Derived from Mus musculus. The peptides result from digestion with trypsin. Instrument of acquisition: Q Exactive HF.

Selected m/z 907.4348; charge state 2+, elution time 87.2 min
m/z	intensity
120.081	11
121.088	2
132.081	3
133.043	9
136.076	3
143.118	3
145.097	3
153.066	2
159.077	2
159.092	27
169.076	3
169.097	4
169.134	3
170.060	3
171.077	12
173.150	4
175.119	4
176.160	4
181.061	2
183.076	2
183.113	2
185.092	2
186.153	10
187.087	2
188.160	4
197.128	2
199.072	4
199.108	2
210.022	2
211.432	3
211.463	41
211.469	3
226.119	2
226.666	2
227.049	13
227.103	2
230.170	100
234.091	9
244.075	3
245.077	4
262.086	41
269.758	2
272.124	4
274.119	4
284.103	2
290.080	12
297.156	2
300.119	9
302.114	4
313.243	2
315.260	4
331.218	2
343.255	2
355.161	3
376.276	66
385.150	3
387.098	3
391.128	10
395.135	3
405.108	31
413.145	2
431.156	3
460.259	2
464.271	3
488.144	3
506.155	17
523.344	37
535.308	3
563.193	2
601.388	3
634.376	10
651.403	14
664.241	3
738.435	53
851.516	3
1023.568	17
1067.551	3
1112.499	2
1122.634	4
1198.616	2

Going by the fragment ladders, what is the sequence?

With a charge of 2+, the precursor at m/z 907.4348 amounts to 1812.855 Da as a neutral molecule.

y ions in order from the C-terminus, measured from water plus a proton (19.018):
y1 376.276: +357.258 = K(+229.16)
y2 523.344: +147.068 = F
y3 651.403: +128.059 = Q
y4 738.435: +87.032 = S
y5 851.516: +113.081 = L/I
y7 1023.568: +172.052 = a mass that would fit D + G
y8 1122.634: +99.066 = V
What is left from the last y ion to MH+: 691.23 = a gap (residues unknown)

b series from the N-terminal end, starting value H+ (1.007):
b2 262.086: +261.079 = a mass that would fit C(+57.02) + T, or M(+15.99) + N
b3 391.128: +129.042 = E
b4 506.155: +115.027 = D

Given the precursor mass, the b ion at 506.155 and the y ion at 1122.634 break bonds that are 186.08 apart: W

What the steps support is <gap 261.079>EDWV<gap 172.052>LSQFK[+229.1629]; they leave the rest open. Leu and Ile weigh the same, so both are written L.

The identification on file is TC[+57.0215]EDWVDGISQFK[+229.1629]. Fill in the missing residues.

TC[+57.0215] accounts for the 261.079 gap (calc. 261.078).
DG accounts for the 172.052 gap (calc. 172.048).
The peptide's calculated mass is 1812.856 Da.

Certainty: very strong
Ion assignments:
imm(F)	120.081
imm(C(cam))	133.043
imm(W)	159.092
whole tag	230.170
a2+	234.091
b2-H2O+	244.075
int ED	245.077
b2+	262.086
int VDG	272.124
int DW-CO	274.119
int C[+57.0215]E	290.080
int DW	302.114
y1+	376.276
int C[+57.0215]ED-H2O	387.098
b3+	391.128
int C[+57.0215]ED	405.108
int EDW-H2O	413.145
int EDW	431.156
b4-H2O+	488.144
b4+	506.155
y2+	523.344
y3-NH3+	634.376
y3+	651.403
y4+	738.435
y5+	851.516
y7+	1023.568
y8+	1122.634